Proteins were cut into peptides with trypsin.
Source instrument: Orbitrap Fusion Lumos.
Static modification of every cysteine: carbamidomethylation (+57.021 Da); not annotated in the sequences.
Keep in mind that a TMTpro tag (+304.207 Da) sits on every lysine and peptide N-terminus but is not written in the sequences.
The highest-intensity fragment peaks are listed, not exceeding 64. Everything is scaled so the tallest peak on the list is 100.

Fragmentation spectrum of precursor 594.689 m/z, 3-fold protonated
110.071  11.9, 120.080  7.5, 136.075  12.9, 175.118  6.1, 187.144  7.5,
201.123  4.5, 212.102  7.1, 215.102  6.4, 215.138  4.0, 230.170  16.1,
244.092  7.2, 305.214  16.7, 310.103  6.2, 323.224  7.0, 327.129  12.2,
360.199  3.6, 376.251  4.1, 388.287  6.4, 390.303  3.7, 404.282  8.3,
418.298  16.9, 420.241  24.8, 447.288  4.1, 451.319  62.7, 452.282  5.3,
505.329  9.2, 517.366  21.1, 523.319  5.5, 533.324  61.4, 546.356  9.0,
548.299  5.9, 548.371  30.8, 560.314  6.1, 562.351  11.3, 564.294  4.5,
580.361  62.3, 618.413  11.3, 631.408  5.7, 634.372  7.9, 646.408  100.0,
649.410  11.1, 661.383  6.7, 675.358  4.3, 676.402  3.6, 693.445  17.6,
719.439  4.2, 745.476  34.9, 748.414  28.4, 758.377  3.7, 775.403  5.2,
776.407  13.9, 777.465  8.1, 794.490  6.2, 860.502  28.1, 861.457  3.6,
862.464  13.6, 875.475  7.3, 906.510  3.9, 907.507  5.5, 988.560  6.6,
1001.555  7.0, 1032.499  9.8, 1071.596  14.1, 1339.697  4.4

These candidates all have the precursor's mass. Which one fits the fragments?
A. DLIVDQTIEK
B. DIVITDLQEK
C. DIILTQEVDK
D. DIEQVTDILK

Option A.

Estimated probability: 85%
Close rivals: DLLVDQTIEK (15%)
Peak labels, taking the likeliest candidate:
| m/z | ion |
|---|---|
| 451.319 | y_1 |
| 580.361 | y_2 |
| 693.445 | y_3 |
| 794.490 | y_4 |
| 420.241 | b_1 |
| 533.324 | b_2 |
| 646.408 | b_3 |
| 745.476 | b_4 |
| 860.502 | b_5 |
| 988.560 | b_6 |
| 562.351 | y_2-H2O |
| 777.465 | y_4-NH3 |
| 560.314 | y_7-NH3++ |
| 1071.596 | b_7-H2O |
| 505.329 | a_2 |
| 618.413 | a_3 |
| 187.144 | internal-TI-CO |
| 215.102 | internal-VD |
| 215.138 | internal-TI |
| 244.092 | internal-DQ |
| 305.214 | tag ion |